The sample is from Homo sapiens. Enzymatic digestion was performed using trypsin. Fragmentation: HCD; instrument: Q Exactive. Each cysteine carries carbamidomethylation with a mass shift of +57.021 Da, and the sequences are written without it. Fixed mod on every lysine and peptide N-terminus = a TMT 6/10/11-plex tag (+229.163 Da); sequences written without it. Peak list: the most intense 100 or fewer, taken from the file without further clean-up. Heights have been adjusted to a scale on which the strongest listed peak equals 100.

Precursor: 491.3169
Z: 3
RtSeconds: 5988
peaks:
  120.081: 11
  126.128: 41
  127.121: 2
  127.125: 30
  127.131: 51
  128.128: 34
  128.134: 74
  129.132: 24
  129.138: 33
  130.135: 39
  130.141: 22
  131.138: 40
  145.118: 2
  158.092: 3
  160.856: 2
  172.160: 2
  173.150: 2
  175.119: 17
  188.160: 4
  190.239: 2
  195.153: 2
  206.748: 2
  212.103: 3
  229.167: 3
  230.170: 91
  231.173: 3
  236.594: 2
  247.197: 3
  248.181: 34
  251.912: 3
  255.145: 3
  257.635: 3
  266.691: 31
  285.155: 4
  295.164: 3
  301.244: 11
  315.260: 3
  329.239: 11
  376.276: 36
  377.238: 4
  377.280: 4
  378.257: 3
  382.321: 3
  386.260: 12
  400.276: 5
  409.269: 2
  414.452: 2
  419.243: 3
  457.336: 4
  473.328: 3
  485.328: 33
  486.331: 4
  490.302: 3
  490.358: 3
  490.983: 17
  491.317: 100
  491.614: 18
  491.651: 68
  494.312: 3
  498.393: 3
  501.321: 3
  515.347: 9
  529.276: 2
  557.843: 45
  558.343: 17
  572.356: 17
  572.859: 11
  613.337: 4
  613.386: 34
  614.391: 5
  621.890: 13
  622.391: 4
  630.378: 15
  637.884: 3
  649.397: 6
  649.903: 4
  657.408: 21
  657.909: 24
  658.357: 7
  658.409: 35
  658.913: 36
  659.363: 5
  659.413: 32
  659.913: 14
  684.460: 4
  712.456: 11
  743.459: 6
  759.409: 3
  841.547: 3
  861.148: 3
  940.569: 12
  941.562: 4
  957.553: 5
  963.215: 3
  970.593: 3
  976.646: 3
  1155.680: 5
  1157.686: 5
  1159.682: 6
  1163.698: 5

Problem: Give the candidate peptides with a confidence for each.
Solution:
1. VGVQVLDRK (0.99)

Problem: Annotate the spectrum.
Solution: 376.276 y1, 266.691 y2^2+, 494.312 y6^2+, 572.356 y8^2+, 329.239 b1, 386.260 b2, 485.328 b3, 613.386 b4, 712.456 b5, 940.569 b7, 515.347 y2-NH3, 630.378 y3-NH3, 743.459 y4-NH3, 841.547 y5-H2O, 970.593 y6-NH3, 301.244 a1, 457.336 a3, 684.460 a5, 491.317 p^3+, 285.155 GVQ internal, 230.170 tag ion, 126.128 reporter ion, 127.121 reporter ion, 127.125 reporter ion, 127.131 reporter ion, 128.128 reporter ion, 128.134 reporter ion, 129.132 reporter ion, 129.138 reporter ion, 130.135 reporter ion, 130.141 reporter ion, 131.138 reporter ion, 231.173 tag ion isotope, 377.280 y1 isotope, 486.331 b3 isotope, 491.651 p^3+ isotope, 572.859 y8^2+ isotope, 614.391 b4 isotope

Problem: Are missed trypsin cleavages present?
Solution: Total missed: 1 (after R8).

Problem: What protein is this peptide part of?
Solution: Protein O-glucosyltransferase 2 (POGLUT2, Q6UW63), residues 85 to 93.

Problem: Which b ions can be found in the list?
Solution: b1, b2, b3, b4, b5 and b7.